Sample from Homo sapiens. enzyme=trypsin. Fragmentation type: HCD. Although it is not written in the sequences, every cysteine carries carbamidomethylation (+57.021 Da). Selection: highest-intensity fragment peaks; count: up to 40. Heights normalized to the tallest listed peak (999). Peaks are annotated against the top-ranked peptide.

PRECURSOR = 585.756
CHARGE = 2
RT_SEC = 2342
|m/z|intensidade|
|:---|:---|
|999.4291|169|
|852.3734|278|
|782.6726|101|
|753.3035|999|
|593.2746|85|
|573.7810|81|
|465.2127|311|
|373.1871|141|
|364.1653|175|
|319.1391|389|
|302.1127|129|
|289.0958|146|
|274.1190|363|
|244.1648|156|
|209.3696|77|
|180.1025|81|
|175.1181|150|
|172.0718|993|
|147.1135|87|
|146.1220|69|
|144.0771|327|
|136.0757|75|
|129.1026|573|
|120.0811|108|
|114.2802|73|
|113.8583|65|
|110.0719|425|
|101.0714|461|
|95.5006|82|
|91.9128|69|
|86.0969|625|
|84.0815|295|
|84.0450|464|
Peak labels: [(147.1135, "y1 +K"), (364.1653, "y3 +CG"), (465.2127, "y4 +T"), (593.2746, "y5 +Q"), (753.3035, "y6 +C"), (852.3734, "y7 +V"), (999.4291, "y8 +F"), (172.0718, "b1 +(carb)-Q"), (319.1391, "b2 +F"), (129.1026, "y1-18"), (302.1127, "b2-17"), (144.0771, "a1"), (289.0958, "int(CQ)"), (84.0450, "imm Q-17"), (84.0815, "imm K-17"), (101.0714, "imm Q"), (120.0811, "imm F")]
Putative peptide: (carb)-QFVCQTCGK (99%)
Mods: carbamylation on the N-terminus; Chemical formula: C47H75N15O16S2; Matched intensity: 69%; Bonds covered: 7 of 8; Protein: Zinc finger and BTB domain-containing protein 1 (ZBTB1, Q9Y2K1); Residues: 605-613; Protein's organism: Homo sapiens; Neutral mass: 1169.497 Da; Order not shown by the fragments: C7-G8